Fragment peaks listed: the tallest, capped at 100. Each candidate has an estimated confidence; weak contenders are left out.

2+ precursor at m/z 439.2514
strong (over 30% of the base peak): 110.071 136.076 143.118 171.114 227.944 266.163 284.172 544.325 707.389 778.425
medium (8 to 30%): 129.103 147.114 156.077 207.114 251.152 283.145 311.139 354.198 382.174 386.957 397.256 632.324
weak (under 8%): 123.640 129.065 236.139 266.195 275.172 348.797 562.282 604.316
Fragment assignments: 147.114 is y1; 284.172 is y2; 397.256 is y3; 544.325 is y4; 707.389 is y5; 354.198 is y5²⁺; 778.425 is y6; 171.114 is b2; 129.103 is y1-H2O; 266.163 is y2-H2O; 143.118 is a2; 251.152 is int. IH; 283.145 is int. YF-CO; 311.139 is int. YF; 382.174 is int. AYF; 110.071 is Imm-H; 136.076 is Imm-Y
Peptide: VAYFIHK [99%]
Mods: none | Chemical formula: C44H64N10O9 | Monoisotopic mass: 876.4858 Da | Precursor mass error: +2.8 ppm | Explained intensity: 76% | Bonds covered: 6 of 6 | Species: Heterocephalus glaber | Order not shown by the fragments: none

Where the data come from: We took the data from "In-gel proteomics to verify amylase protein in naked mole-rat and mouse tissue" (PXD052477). Species listed for the study: Mus musculus and Heterocephalus glaber. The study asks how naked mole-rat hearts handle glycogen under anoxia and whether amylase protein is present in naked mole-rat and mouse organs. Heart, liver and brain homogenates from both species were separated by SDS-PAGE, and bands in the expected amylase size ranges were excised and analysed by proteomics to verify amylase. Proteins were cut into peptides with trypsin. Fragment spectra were generated by HCD and measured on Orbitrap Exploris 480.